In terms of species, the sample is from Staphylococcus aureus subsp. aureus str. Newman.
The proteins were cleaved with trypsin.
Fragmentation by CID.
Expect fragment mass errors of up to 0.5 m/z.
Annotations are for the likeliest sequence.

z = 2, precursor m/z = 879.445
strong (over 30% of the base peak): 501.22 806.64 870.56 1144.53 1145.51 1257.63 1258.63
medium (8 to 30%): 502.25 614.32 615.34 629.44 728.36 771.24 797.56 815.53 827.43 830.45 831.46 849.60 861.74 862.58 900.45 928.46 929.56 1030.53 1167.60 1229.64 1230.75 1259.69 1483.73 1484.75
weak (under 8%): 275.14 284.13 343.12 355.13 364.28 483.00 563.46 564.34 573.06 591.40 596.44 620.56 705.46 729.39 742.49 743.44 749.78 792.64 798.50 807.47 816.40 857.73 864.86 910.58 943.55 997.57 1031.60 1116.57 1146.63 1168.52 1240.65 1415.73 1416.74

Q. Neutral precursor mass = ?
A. Subtract 1.00728 from the m/z and multiply the result by 2: 1756.875 Da.

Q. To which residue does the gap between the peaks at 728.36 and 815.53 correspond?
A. The spacing comes out at 87.17. That corresponds to serine (S), residue mass 87.03.

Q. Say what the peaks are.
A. 275.14 y3 +GAK, 501.22 y5 +PE, 614.32 y6 +L, 743.44 y7 +E, 830.45 y8 +S, 943.55 y9 +I, 1030.53 y10 +S, 1167.60 y11 +H, 1415.73 y13 +TF, 343.12 b3 +ARD, 591.40 b5 +TF, 728.36 b6 +H, 815.53 b7 +S, 928.46 b8 +I, 1144.53 b10 +SE, 1257.63 b11 +L, 629.44 b11 2+, 1483.73 b13 +PE, 806.64 b15 2+ +GA, 596.44 y6-H2O, 910.58 b8-H2O, 997.57 b9-H2O, 1240.65 b11-NH3, 900.45 a8, 1116.57 a10, 1229.64 a11, 797.56 b15-H2O 2+ or b7-H2O, 870.56 p-H2O 2+, 502.25 y5 M+1, 615.34 y6 M+1, 729.39 b6 M+1, 816.40 b7 M+1, 831.46 y8 M+1, 929.56 b8 M+1, 1031.60 y10 M+1, 1145.51 b10 M+1, 1168.52 y11 M+1, 1258.63 b11 M+1, 1416.74 y13 M+1, 1484.75 b13 M+1

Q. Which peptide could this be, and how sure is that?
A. ARDTFHSISELPEGAK, probability 99%

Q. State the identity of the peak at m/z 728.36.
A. Ion: b6. m/z: 728.36. Corresponds to the first 6 residues (ARDTFH), charge 1+.

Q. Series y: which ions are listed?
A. y3, y5, y6, y7, y8, y9, y10, y11 and y13.